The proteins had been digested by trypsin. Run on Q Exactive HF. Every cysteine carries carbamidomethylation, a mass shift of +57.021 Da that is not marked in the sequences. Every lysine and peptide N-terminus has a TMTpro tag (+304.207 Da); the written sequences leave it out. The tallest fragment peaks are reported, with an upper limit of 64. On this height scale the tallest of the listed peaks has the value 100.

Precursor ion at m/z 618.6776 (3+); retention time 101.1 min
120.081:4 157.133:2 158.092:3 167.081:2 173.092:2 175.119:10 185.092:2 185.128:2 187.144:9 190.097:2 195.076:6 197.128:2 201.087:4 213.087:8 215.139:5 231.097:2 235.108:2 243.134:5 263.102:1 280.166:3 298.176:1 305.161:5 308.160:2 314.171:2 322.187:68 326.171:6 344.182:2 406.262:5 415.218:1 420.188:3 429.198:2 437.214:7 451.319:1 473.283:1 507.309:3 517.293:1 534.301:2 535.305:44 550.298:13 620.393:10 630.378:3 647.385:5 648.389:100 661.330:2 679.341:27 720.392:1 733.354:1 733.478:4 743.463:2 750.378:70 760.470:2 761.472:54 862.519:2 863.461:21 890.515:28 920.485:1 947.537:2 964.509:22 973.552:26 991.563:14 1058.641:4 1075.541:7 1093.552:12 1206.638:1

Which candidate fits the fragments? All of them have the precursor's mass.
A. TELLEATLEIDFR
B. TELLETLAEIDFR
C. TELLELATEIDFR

B. Totals of matched b and y ions: 13 for A, 16 for B and 13 for C.

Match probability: 99%
Fragment assignments: 120.081 -> imm(F), 157.133 -> internal-LA-CO, 158.092 -> y1-NH3, 173.092 -> internal-AE-CO, 175.119 -> y1, 185.128 -> internal-LA, 187.144 -> internal-TL-CO, 197.128 -> internal-TL-H2O, 201.087 -> internal-AE, 213.087 -> internal-ET-H2O, 215.139 -> internal-TL, 231.097 -> internal-ET, 235.108 -> internal-DF-CO, 243.134 -> internal-EL, 263.102 -> internal-DF, 305.161 -> y2-NH3, 314.171 -> internal-LAE, 322.187 -> y2, 326.171 -> internal-LET-H2O, 344.182 -> internal-LET, 406.262 -> b1, 415.218 -> internal-ETLA, 420.188 -> y3-NH3, 429.198 -> internal-AEID, 437.214 -> y3, 507.309 -> a2, 517.293 -> b2-H2O, 535.305 -> b2, 550.298 -> y4, 620.393 -> a3, 630.378 -> b3-H2O, 648.389 -> b3, 661.330 -> y5-H2O, 679.341 -> y5, 733.354 -> y6-NH3, 733.478 -> a4, 743.463 -> b4-H2O, 750.378 -> y6, 761.472 -> b4, 862.519 -> a5, 863.461 -> y7, 890.515 -> b5, 964.509 -> y8, 973.552 -> b6-H2O, 991.563 -> b6, 1075.541 -> y9-H2O, 1093.552 -> y9, 1206.638 -> y10